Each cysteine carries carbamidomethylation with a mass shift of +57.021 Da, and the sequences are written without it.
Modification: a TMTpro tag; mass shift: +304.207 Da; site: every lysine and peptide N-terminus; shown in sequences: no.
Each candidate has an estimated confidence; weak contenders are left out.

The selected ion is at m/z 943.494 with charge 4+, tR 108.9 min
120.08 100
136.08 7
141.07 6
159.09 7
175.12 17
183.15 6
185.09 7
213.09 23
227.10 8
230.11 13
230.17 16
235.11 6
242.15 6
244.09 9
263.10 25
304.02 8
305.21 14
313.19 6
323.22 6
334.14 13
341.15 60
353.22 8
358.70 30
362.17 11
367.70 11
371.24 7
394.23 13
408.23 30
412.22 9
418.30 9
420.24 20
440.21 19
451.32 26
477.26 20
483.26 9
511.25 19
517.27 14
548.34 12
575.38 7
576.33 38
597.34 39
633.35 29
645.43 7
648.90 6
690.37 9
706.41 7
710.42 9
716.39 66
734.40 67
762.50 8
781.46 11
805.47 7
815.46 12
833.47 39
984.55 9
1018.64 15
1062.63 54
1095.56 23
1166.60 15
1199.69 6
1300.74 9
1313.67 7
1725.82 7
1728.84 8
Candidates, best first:
1. DGVGTVFDAFPDQVAIQLNDTHPALAIPELM[Oxidation]R, probability 0.90
PTMs: oxidation on M31
Calculated mass: 3769.9310 Da
Explained intensity: 74%
Cleavages seen: 10 of 31
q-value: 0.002
From protein: Glycogen phosphorylase, liver form (Pygl, P09811)
Order taken from the database: F7-D8, P11-M31
Annotated peaks: 120.08 imm(F); 175.12 y1; 185.09 internal PD-CO; 213.09 internal PD; 227.10 internal PE; 235.11 internal FD-CO; 242.15 internal IQ; 244.09 internal DQ; 263.10 internal FD; 305.21 intact tag; 313.19 internal AIQ; 334.14 internal FDA; 341.15 internal PDQ; 353.22 internal PALA; 362.17 internal VFD; 371.24 y3-CH4SO; 420.24 b1; 440.21 internal PDQV; 477.26 b2; 511.25 internal PDQVA; 548.34 a3; 576.33 b3; 597.34 y5-CH4SO; 633.35 b4; 706.41 a5; 710.42 y6-CH4SO; 716.39 b5-H2O; 734.40 b5; 781.46 y7-CH4SO; 805.47 a6; 815.46 b6-H2O; 833.47 b6; 1062.63 y10-CH4SO; 1095.56 b8; 1166.60 b9; 1199.69 y11-CH4SO; 1300.74 y12-CH4SO; 1313.67 b10

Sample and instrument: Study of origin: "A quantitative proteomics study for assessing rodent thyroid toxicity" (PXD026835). Species sampled: Rattus norvegicus. The peptides result from digestion with trypsin. Acquisition details: instrument Q Exactive HF, fragmentation HCD.